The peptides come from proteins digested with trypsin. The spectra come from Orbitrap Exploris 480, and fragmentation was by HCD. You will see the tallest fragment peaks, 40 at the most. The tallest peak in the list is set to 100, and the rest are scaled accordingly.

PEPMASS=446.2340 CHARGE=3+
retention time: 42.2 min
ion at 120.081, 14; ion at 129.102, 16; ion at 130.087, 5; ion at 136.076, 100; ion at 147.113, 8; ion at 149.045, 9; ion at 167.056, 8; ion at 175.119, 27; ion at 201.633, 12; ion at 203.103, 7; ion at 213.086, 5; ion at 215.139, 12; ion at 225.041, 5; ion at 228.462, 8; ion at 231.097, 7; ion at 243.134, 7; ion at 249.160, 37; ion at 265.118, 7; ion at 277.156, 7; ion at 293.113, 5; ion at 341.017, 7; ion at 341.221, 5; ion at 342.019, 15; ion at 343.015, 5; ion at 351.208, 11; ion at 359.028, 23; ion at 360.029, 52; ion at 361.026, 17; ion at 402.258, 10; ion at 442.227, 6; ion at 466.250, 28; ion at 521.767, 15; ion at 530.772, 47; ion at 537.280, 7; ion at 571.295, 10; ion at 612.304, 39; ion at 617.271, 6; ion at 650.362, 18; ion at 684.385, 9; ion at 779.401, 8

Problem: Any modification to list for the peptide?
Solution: No.

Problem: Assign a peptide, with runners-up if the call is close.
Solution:
#1 LYETELADARR: 99%

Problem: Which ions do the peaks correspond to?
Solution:
136.08  imm(Y)
175.12  y1
201.63  y3²⁺
203.10  internal-ET-CO
213.09  internal-ET-H2O
215.14  internal-EL-CO
231.10  internal-ET
243.13  internal-EL
249.16  a2
265.12  internal-YE-CO
277.16  b2
293.11  internal-YE
351.21  y6²⁺
402.26  y3
466.25  y8²⁺
521.77  y9-H2O²⁺
530.77  y9²⁺
571.30  y5-NH3
612.30  y10²⁺
684.39  y6-NH3

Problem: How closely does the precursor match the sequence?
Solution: Using the theoretical m/z of 446.2334, one obtains an error of +1.4 ppm.

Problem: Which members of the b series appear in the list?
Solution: b2.

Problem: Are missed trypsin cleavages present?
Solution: Yes; the enzyme missed 1, after R10.

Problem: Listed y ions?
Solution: y1, y3, y6, y8, y9 and y10.